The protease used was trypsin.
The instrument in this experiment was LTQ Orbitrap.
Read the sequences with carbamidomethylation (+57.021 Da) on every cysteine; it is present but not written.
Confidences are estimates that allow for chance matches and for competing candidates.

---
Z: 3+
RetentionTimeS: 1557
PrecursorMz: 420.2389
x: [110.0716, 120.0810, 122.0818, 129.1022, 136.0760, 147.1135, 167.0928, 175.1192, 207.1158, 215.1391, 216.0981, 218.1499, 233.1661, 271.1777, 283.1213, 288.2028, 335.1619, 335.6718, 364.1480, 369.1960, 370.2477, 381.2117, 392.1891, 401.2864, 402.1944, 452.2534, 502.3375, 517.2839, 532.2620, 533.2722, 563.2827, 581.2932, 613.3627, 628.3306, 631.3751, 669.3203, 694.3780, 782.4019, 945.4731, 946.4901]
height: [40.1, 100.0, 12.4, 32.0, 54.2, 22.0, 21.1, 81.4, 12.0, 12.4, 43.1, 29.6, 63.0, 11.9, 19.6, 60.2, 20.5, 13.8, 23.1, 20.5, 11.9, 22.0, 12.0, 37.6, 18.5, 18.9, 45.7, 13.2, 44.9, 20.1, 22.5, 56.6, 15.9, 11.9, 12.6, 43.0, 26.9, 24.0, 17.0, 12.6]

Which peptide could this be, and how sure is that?
KQLEEETILR, probability 0.99

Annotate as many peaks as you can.
120.0810 = b2-H2O 2+, 175.1192 = y1, 288.2028 = y2, 502.3375 = y4, 401.2864 = y3, 613.3627 = y5-H2O, 631.3751 = y5, 271.1777 = y2-NH3, 628.3306 = b5, 370.2477 = b3

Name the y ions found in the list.
y1, y2, y3, y4 and y5.